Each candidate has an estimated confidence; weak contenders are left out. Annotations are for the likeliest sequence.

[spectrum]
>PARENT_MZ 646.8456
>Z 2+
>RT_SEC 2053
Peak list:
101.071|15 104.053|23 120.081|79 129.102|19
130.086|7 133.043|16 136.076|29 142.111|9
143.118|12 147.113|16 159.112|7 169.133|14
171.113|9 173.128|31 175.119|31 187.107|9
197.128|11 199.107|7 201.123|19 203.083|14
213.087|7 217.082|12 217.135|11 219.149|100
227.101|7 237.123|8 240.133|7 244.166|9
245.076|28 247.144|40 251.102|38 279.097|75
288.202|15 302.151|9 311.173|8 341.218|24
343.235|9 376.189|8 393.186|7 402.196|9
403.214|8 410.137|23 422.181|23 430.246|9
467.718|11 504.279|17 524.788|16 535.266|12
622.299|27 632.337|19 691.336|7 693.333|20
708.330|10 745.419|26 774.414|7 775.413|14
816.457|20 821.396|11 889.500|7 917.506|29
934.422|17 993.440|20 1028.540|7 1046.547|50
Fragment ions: 101.07 [immonium Q] | 120.08 [immonium F] | 175.12 [y1] | 219.15 [a2] | 247.14 [b2] | 288.20 [y2] | 376.19 [b3] | 504.28 [y4] | 632.34 [y5] | 745.42 [y6] | 816.46 [y7] | 917.51 [y8] | 1028.54 [y9-18] | 1046.55 [y9]
Sequences that fit:
* FVETALQSELR (confident, 99%)
Formula: C57H93N15O19; Calculated mass: 1291.6772 Da; Intensity explained: 37%; Bond coverage: 8 of 10; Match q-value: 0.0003; Neutral mass: 1291.677 Da; Residues whose order the peaks leave open: F1-V2, S8-E9

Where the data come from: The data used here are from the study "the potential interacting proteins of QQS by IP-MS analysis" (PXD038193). The sample material stems from Arabidopsis thaliana. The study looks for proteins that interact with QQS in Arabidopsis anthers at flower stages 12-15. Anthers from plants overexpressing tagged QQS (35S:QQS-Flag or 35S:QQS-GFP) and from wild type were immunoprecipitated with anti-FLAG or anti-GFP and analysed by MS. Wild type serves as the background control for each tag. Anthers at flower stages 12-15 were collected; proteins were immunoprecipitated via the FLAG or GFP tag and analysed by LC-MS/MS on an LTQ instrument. Conditions of this sample: material: anthers; time: flower stage 12-15; genotype: QQS overexpression (35S:QQS-Flag); extract: anti-FLAG immunoprecipitation. The enzyme used for digestion was trypsin. The instrument in this experiment was LTQ; ions were fragmented by HCD.